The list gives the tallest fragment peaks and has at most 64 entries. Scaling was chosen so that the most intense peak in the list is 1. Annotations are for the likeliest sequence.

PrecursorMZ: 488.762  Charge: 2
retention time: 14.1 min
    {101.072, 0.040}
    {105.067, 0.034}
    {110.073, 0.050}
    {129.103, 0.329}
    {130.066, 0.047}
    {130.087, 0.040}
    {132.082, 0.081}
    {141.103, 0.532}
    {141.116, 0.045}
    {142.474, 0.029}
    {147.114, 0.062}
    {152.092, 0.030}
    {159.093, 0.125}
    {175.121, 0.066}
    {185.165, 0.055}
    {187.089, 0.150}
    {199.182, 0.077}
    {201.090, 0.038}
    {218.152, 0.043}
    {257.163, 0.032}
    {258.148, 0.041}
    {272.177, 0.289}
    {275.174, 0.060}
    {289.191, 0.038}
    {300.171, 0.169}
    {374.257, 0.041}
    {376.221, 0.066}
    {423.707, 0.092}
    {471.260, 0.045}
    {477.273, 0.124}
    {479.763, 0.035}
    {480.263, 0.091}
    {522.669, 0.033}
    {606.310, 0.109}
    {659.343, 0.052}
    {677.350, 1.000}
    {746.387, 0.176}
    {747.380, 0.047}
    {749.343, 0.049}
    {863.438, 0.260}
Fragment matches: y1 +K at 147.114, y2 +Q at 275.174, y3 +T at 376.221, y4 +T at 477.273, y5 +E at 606.310, y6 +A at 677.350, y7 +W at 863.438, b2 +LW at 300.171, y1-H2O at 129.103, y1-NH3 at 130.087, y2-H2O at 257.163, y2-NH3 at 258.148, y6-H2O at 659.343, y7-NH3++ at 423.707, a2 at 272.177, precursor-H2O++ at 479.763, internal AE at 201.090, imm Q at 101.072, imm W at 159.093
Top candidate: LWAETTQK (high, 99%)
Explained intensity: 63%
Bond coverage: 7 of 7
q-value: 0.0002
Source protein: L-2-amino-thiazoline-4-carboxylic acid hydrolase (C3Y92_06220, A0A4P6HJT0)

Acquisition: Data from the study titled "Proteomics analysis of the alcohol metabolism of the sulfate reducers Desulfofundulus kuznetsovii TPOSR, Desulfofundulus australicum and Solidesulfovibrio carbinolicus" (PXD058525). Experimental condition: material: cells; genotype: wild type; treatment: electron donor: ethanol; dose: 20 mM; medium: sulfate basal medium with cobalt and vitamin B12; time: mid-exponential phase. The proteins were cleaved with trypsin. The peptide ions were fragmented by HCD; the mass spectrometer was Orbitrap Exploris 480.